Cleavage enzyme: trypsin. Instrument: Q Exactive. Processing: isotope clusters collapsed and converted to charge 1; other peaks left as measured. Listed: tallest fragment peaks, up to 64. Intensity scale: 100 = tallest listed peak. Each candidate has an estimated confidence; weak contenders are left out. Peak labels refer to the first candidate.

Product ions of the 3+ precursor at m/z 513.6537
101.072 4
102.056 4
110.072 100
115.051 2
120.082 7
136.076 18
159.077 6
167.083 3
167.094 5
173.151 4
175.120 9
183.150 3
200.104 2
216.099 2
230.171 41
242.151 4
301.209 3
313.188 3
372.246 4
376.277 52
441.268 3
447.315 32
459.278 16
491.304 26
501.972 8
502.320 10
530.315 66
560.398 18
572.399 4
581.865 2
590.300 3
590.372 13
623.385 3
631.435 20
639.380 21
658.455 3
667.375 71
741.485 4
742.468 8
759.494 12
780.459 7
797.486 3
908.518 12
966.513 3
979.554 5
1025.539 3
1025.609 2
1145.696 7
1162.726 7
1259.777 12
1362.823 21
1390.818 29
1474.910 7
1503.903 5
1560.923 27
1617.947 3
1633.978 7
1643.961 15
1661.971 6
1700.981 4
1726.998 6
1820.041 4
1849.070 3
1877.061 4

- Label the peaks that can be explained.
  y1+ +K(tmt) at 376.277 | y2+ +A at 447.315 | y3+ +L at 560.398 | y4+ +A at 631.435 | y5+ +Q at 759.494 | b1+ +(tmt)-A at 301.209 | b2+ +A at 372.246 | b3+ +S at 459.278 | b4+ +A at 530.315 | b5+ +H at 667.375 | b6+ +I at 780.459 | b7+ +Q at 908.518 | b8+ +A at 979.554 | y5-NH3+ at 742.468 | b3-H2O+ at 441.268 | a4+ at 502.320 | a5+ at 639.380 | internal-AS at 159.077 | internal-QA at 200.104 | internal-IQ at 242.151 | internal-IQA at 313.188 | Q immonium at 101.072 | H immonium at 110.072 | tag ion at 230.171

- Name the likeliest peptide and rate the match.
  {"(tmt)-AASAHIQALAK(tmt)": 0.99}